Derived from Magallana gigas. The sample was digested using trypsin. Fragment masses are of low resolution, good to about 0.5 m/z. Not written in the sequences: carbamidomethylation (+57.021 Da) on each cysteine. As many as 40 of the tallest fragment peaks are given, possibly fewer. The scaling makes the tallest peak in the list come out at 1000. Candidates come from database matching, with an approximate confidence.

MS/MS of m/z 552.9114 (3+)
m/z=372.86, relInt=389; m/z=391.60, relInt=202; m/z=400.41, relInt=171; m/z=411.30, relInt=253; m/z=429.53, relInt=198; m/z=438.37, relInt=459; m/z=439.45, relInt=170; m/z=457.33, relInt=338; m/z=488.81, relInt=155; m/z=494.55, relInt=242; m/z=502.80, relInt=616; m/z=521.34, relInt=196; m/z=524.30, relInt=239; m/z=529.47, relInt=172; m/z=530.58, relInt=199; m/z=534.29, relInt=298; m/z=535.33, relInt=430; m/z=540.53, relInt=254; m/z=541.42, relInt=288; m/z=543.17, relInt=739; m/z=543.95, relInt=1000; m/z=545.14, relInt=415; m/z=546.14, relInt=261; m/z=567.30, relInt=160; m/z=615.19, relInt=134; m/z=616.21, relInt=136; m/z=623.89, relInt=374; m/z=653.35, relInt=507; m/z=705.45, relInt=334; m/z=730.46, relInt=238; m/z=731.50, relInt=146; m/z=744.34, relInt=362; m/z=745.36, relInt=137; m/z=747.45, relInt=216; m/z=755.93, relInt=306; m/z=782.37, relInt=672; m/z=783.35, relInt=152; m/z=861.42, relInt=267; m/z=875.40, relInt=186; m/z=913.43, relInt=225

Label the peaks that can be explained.
372.86 b6^2
391.60 y6^2
411.30 y3
438.37 b7^2
457.33 y7^2
502.80 b8^2
521.34 y8^2
524.30 y4
567.30 b9^2
616.21 b5
623.89 b10^2
653.35 y5
705.45 b11^2
744.34 b6
745.36 b6 isotope
782.37 y6
783.35 y6 isotope
875.40 b7
913.43 y7

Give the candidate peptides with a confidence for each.
FHSDEQMEELYTK - very strong

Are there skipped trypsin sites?
Missed sites: 0.